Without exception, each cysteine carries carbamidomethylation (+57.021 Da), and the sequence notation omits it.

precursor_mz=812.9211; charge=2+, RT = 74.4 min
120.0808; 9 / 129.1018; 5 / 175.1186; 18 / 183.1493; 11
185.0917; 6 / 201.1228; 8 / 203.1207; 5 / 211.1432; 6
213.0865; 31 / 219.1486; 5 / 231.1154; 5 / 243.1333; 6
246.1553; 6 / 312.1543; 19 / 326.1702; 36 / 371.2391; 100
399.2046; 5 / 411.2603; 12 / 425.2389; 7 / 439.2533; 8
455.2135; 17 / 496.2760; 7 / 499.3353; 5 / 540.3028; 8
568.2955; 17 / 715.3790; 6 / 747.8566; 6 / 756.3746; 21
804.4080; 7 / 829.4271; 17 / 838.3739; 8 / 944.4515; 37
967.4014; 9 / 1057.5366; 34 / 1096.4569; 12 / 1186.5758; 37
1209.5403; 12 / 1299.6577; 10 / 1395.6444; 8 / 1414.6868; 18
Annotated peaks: y1 175.1186, y2 246.1553, y6 715.3790, y7 829.4271, y8 944.4515, y9 1057.5366, y10 1186.5758, y11 1299.6577, y12 1414.6868, y13^2 756.3746, b2 211.1432, b3 326.1702, b4 439.2533, b5 568.2955, y13-NH3^2 747.8566, a2 183.1493, a4 411.2603, a5 540.3028, prec-NH3^2 804.4080, int. PD-CO 185.0917, int. PD 213.0865, int. IE 243.1333, int. PDIE 455.2135
Possible peptides:
- LPDIEIDNNQNLAR (firm)
Modifications: none
Precursor mass error: +3.7 ppm
Matched intensity: 62%
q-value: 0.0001
Protein: 4-coumarate--CoA ligase (AXG93_1953s1040, A0A176VST6)
Protein positions: 33-46
Species: Marchantia polymorpha
Measured neutral mass: 1623.828 Da
Residues the ladder does not order: N9-L12
Another precursor seems to contribute: MVSVLEEGMSASTER/2 at m/z 813.38, with b2 231.1154, y8 838.3739, y10 1096.4569, y11 1209.5403, y13 1395.6444

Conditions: Organism: Marchantia polymorpha. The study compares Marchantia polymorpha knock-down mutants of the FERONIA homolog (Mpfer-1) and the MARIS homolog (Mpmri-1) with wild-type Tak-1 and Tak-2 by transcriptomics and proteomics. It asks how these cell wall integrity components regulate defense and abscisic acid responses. Conditions of this sample: run type: fraction series; material: thallus with rhizoids; pooled conditions: Tak-1, Tak-2, Mpfer-1, Mpmri-1; extract: strong cation exchange fractionation; fraction: SCX fraction 6. The proteins had been digested by trypsin. Spectra were recorded on Q Exactive Plus using HCD fragmentation.